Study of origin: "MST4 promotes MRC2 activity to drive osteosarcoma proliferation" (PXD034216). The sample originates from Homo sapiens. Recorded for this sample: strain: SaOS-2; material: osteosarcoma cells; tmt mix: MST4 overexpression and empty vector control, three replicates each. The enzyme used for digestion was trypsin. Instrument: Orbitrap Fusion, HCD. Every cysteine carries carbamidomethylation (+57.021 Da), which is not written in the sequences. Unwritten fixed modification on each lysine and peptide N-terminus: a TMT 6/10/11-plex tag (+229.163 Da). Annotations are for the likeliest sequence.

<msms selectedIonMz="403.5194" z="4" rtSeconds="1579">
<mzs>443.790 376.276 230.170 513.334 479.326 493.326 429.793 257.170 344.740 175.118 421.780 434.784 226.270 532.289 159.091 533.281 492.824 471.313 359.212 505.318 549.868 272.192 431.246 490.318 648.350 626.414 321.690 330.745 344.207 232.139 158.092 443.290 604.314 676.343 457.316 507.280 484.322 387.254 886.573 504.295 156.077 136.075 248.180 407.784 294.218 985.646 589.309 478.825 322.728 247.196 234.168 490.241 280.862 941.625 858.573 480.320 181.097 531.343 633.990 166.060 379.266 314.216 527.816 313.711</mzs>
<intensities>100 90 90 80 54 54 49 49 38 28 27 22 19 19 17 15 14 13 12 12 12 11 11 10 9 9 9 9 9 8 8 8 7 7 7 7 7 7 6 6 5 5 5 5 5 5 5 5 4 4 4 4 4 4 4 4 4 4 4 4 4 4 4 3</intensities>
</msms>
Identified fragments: 376.276 is y1 | 513.334 is y2 | 257.170 is y2++ | 626.414 is y3 | 313.711 is y3++ | 294.218 is b1++ | 344.740 is b2++ | 886.573 is b4 | 443.790 is b4++ | 985.646 is b5 | 493.326 is b5++ | 549.868 is b6++ | 434.784 is b4-H2O++ | 484.322 is b5-H2O++ | 230.170 is intact tag
Likeliest peptide: KTPTVIHK - 0.99
Modified residues: only the fixed ones
Formula: C66[13C]12H134N15[15N]3O17
Precursor mass error: -0.2 ppm
Matched intensity: 53%
Cleavages seen: 6 of 7
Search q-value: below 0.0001
Observed mass: 1610.048 Da